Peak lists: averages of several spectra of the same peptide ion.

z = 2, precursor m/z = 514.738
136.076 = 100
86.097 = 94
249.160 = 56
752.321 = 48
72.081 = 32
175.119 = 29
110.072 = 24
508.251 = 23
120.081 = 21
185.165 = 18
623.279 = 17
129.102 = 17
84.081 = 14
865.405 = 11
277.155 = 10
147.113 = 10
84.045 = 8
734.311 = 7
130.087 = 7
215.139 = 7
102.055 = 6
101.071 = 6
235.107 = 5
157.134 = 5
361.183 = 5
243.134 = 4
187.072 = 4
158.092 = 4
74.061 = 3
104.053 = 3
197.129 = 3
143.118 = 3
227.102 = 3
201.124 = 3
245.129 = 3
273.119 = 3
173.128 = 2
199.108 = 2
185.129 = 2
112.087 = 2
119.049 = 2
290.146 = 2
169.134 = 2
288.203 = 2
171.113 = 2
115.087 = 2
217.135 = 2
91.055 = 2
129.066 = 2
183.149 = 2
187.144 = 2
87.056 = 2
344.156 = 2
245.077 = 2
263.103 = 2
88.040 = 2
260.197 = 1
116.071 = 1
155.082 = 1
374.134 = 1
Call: YLEDFADR
Confidence: 0.99
Mods: none; Calculated mass: 1027.4611 Da; Matched intensity: 72%; Bonds covered: 7 of 7; Taxon: Escherichia coli
Explained peaks: 136.076 (imm. Y), 86.097 (imm. L/I), 249.160 (a2), 752.321 (y6), 175.119 (y1), 508.251 (y4), 120.081 (imm. F), 623.279 (y5), 865.405 (y7), 277.155 (b2), 84.045 (imm. E-H2O), 734.311 (y6-H2O), 215.139 (int LE-CO), 102.055 (imm. E), 235.107 (int DF-CO), 361.183 (y3), 243.134 (int LE), 187.072 (int AD), 158.092 (y1-NH3), 273.119 (y2-NH3), 112.087 (imm. R-NH3), 290.146 (y2), 344.156 (y3-NH3), 245.077 (int ED), 263.103 (int DF), 88.040 (imm. D)

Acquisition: Sample origin: Escherichia coli. MS/MS fragmentation: HCD.